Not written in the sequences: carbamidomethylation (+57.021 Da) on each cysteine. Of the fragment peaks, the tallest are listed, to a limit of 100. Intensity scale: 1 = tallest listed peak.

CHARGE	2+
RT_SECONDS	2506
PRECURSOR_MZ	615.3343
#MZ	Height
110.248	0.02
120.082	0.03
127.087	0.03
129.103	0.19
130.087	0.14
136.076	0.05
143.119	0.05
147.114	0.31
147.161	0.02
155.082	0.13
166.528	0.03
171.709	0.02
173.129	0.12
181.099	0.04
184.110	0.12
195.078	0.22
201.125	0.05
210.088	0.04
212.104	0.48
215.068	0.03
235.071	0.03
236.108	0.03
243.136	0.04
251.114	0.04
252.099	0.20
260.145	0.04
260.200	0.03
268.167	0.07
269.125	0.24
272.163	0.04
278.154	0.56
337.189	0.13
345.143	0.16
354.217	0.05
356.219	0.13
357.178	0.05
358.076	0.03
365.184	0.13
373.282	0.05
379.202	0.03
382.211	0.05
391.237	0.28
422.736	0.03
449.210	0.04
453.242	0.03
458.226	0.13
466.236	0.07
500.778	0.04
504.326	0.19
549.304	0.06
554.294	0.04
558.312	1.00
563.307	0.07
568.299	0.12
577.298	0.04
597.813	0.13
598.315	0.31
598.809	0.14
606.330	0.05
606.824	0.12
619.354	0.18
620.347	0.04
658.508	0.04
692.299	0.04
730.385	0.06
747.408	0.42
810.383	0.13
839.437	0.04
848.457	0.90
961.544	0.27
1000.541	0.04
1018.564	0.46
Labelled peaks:
| m/z | ion |
|---|---|
| 127.087 | PG-CO internal |
| 129.103 | y1-H2O |
| 130.087 | y1-NH3 |
| 147.114 | y1 |
| 155.082 | PG internal |
| 184.110 | a2 |
| 195.078 | b2-NH3 |
| 212.104 | b2 |
| 251.114 | b3-H2O |
| 252.099 | b3-NH3 |
| 260.145 | y2-H2O |
| 268.167 | PGL internal |
| 269.125 | b3 |
| 272.163 | GLT internal |
| 278.154 | y2 |
| 345.143 | TQD internal |
| 354.217 | a4 |
| 357.178 | QDI internal |
| 365.184 | b4-NH3 |
| 382.211 | b4 |
| 391.237 | y3 |
| 458.226 | LTQD internal |
| 466.236 | b5-NH3 |
| 500.778 | y9-H2O++ |
| 504.326 | y4 |
| 549.304 | y10-H2O++ |
| 558.312 | y10++ |
| 606.330 | precursor-H2O++ |
| 606.824 | precursor-NH3++ |
| 619.354 | y5 |
| 730.385 | y6-NH3 |
| 747.408 | y6 |
| 839.437 | b8 |
| 848.457 | y7 |
| 961.544 | y8 |
| 1018.564 | y9 |
Sequence: NPGLTQDIIMK, probability 99%
Mods: none
Elemental formula: C53H92N14O17S
Calculated monoisotopic mass: 1228.6486 Da
Precursor mass error: +4.5 ppm
Explained intensity: 77%
Bond coverage: 10 of 10
Organism: Homo sapiens

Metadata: The sample derives from Homo sapiens. Fragmentation = HCD.